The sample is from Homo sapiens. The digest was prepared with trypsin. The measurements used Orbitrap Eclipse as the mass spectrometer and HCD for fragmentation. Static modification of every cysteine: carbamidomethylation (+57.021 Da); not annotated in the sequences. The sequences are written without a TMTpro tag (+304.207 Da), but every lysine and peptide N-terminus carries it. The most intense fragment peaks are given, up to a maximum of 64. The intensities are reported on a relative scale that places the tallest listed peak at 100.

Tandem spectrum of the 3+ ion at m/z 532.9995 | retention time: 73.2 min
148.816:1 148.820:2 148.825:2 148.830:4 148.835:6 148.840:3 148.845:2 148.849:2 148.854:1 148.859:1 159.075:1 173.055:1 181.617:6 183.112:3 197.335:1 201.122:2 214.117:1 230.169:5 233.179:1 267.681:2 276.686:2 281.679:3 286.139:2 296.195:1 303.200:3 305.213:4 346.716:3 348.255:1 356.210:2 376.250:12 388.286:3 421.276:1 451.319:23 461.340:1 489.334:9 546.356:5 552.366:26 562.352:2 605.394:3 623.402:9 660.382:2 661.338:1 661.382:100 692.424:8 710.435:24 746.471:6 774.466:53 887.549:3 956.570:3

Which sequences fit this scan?
1. ALGDLISATK - 0.99

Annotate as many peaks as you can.
661.38: b4; 774.47: b5; 552.37: y2; 710.44: y4; 451.32: y1; 376.25: b1; 489.33: b2; 623.40: y3; 692.42: y4-H2O; 746.47: a5; 546.36: b3; 305.21: cleaved tag; 303.20: y3-H2O++; 346.72: y4-H2O++; 183.11: int IS-H2O; 956.57: b7-H2O; 605.39: y3-H2O; 887.55: b6; 286.14: int LGD; 276.69: y2++; 201.12: int IS; 267.68: y2-H2O++; 159.08: int SA; 348.26: a1; 173.06: int GD; 461.34: a2

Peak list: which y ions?
y1, y2, y3 and y4.

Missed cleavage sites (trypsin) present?
It has none.